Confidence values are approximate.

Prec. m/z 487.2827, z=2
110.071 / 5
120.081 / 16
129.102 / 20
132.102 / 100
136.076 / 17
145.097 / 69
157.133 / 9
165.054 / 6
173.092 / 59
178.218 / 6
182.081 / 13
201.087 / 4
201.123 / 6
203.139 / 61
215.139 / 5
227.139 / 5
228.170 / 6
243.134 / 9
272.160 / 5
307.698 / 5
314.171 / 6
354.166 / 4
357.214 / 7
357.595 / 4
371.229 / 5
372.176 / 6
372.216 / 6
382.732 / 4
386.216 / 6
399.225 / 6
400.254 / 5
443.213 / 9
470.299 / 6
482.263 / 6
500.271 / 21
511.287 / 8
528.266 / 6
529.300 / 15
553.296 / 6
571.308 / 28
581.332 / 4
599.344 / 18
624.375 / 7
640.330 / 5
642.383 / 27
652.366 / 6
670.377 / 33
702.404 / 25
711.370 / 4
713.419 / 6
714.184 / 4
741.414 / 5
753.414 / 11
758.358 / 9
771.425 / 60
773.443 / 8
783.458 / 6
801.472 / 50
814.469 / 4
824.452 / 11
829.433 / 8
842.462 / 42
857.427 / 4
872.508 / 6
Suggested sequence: TAVKELEAL, confident
Modified residues: none
Chemical formula: C43H76N10O15
Monoisotopic mass: 972.5492 Da
Mass error: +1.7 ppm
Bond coverage: 8 of 8
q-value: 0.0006
Source protein: Acyl-CoA dehydrogenase family member 10 (ACAD10, Q6JQN1)
Protein positions: 236-244
Matched peaks: {"y1": 132.10, "a2": 145.10, "y2": 203.14, "b7": 771.43, "b2": 173.09, "y7": 801.47, "b8": 842.46, "b6": 642.38, "y6": 702.40, "int(KELE)": 500.27, "b5": 529.30, "b7-18": 753.41, "b8-18": 824.45, "int(EL)": 243.13, "int(ELEA)": 443.21, "b5-18": 511.29, "b6-18": 624.38, "int(VKE)": 357.21, "b7^2": 386.22, "y7-18": 783.46, "int(ELE)": 372.18, "int(VKEL)": 470.30, "int(VK)": 228.17, "y8": 872.51, "y3-18": 314.17, "b3": 272.16, "b4": 400.25, "int(KEL)": 371.23, "int(EL-28)": 215.14, "int(EA)": 201.09, "a8": 814.47, "int(ELE-18)": 354.17}

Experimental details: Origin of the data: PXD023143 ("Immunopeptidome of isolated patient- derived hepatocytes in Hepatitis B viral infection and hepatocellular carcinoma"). Sample from Homo sapiens. Experimental condition: extract: HLA-I bound peptides (immunoprecipitation). Protease digestion: not performed. Spectra were acquired by HCD fragmentation; the instrument was Orbitrap Fusion Lumos.